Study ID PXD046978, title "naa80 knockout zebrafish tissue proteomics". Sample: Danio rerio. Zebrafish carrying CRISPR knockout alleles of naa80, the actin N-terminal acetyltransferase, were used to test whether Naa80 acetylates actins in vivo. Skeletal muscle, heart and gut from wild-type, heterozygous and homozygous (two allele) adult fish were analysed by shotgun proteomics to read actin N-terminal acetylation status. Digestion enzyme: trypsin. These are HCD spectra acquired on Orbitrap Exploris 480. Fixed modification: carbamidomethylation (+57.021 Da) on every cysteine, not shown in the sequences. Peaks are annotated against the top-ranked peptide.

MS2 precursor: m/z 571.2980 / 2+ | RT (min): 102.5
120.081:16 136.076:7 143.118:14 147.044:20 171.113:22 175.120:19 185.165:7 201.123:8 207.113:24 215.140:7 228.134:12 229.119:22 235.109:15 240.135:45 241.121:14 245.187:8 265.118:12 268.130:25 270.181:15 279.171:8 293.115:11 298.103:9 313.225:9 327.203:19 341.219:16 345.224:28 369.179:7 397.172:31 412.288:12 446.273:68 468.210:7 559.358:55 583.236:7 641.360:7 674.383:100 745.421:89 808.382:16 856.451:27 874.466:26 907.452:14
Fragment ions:
175.12  y1
345.22  y3
446.27  y4
559.36  y5
674.38  y6
745.42  y7
874.47  y8
268.13  b3
397.17  b4
468.21  b5
583.24  b6
856.45  y8-H2O
240.14  a3
369.18  a4
143.12  GL-CO internal
171.11  GL internal
201.12  VE-CO internal
215.14  IT internal
229.12  VE internal
Proposed sequence: (pyro)-QGVEADITGLR, 0.99
Modifications: cyclisation to pyroglutamate on the N-terminus
Monoisotopic mass: 1140.5775 Da
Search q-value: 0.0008
Precursor neutral mass: 1140.581 Da
Order taken from the database: Q1-V3, G9-L10